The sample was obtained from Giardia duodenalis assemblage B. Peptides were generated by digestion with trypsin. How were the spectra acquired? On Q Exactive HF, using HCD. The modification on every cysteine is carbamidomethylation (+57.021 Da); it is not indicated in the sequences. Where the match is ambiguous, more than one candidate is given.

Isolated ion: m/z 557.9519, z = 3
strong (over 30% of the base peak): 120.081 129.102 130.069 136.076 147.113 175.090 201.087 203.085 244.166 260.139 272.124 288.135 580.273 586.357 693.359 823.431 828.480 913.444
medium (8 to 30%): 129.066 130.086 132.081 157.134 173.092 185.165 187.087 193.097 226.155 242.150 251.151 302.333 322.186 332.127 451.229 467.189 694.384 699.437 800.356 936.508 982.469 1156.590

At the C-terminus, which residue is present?
K, that is, lysine.

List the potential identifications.
MAEALGYIEEAHIPK - firm, 99%

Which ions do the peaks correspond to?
[(129.102, "y1-H2O"), (130.086, "y1-NH3"), (136.076, "immonium Y"), (147.113, "y1"), (175.090, "a2"), (203.085, "b2"), (226.155, "y2-H2O"), (242.150, "ALG internal"), (244.166, "y2"), (272.124, "AEA internal"), (322.186, "AHI internal"), (332.127, "b3"), (451.229, "EAHI internal"), (467.189, "EEAH internal"), (694.384, "y6"), (823.431, "y7"), (936.508, "y8"), (1156.590, "y10")]

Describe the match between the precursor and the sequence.
Against the calculated m/z of 557.9519, the error is 0.0 ppm.

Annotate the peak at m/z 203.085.
m/z 203.085 corresponds to b2, i.e. the first 2 residues (MA), charge 1+.

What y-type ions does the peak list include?
y1, y2, y6, y7, y8 and y10.